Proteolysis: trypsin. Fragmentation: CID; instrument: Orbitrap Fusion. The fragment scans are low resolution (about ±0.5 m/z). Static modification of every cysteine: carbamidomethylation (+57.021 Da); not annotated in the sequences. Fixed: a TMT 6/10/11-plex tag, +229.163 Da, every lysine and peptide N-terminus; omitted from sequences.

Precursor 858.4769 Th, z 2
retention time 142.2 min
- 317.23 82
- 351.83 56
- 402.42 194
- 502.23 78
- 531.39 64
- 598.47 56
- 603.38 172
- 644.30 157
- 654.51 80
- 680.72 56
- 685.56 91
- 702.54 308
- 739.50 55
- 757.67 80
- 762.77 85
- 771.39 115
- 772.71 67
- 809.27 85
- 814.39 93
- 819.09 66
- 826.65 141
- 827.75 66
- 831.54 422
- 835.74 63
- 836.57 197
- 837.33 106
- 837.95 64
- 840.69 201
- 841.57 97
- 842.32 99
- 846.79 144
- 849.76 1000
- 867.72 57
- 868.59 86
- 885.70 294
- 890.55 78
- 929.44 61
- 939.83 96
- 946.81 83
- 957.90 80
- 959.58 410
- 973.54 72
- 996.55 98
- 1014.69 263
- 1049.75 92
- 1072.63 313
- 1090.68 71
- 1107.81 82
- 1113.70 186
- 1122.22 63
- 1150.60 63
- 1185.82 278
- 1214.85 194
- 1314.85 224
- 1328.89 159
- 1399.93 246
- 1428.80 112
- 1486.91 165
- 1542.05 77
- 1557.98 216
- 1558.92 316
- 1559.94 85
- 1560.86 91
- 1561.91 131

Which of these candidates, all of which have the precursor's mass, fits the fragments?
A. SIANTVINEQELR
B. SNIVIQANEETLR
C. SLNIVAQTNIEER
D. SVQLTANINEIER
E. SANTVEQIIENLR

SANTVEQIIENLR, listed as E. b and y ions matched: 5 for A, 4 for B, 5 for C, 3 for D and 21 for E.

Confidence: 0.99
What each peak is: 402.42 y3 +NLR, 531.39 y4 +E, 757.67 y6 +II, 885.70 y7 +Q, 1014.69 y8 +E, 1113.70 y9 +V, 1214.85 y10 +T, 1328.89 y11 +N, 1399.93 y12 +A, 317.23 b1 +S, 603.38 b4 +ANT, 702.54 b5 +V, 831.54 b6 +E, 959.58 b7 +Q, 1072.63 b8 +I, 1185.82 b9 +I, 1314.85 b10 +E, 1428.80 b11 +N, 1542.05 b12 +L, 739.50 y6-18, 867.72 y7-18, 868.59 y7-17, 685.56 b5-17, 849.76 precursor-18^2+